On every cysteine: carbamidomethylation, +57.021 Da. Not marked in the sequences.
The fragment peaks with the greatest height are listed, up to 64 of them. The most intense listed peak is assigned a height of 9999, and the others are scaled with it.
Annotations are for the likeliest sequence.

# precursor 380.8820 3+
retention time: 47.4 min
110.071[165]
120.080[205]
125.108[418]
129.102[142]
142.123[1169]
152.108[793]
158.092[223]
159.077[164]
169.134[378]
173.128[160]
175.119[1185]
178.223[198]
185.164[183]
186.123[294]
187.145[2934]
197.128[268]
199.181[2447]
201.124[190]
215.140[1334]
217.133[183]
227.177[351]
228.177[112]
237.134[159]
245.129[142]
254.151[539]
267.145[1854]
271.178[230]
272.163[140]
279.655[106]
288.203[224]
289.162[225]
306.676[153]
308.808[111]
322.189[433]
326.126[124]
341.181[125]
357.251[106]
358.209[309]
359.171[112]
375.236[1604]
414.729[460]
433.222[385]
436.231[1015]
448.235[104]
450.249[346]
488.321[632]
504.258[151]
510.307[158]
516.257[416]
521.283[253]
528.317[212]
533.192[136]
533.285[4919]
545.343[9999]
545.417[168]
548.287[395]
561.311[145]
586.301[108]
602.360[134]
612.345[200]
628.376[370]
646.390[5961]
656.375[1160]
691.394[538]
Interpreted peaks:
110.07  imm H
120.08  imm F
158.09  y1-NH3
175.12  y1
186.12  a2
245.13  b5-H2O^2
322.19  y2
414.73  y7^2
433.22  b4-NH3
450.25  b4
504.26  y4-NH3
521.28  y4
691.39  b7
Interpretation: NVVHGLAQFR [fairly confident, 90%]
Mods: none; Monoisotopic mass: 1139.6200 Da; Share of listed intensity explained: 10%; Bond coverage: 6 of 9; Order taken from the database: N1-V3, G5-L6

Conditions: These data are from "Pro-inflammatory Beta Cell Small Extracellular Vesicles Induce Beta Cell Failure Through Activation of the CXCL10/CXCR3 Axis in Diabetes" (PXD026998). The sample analysed here came from Mus musculus. Sample conditions: strain: MIN6; material: small extracellular vesicles from beta cells. The protease here was trypsin. Instrument: Orbitrap Fusion Lumos; fragmentation: HCD.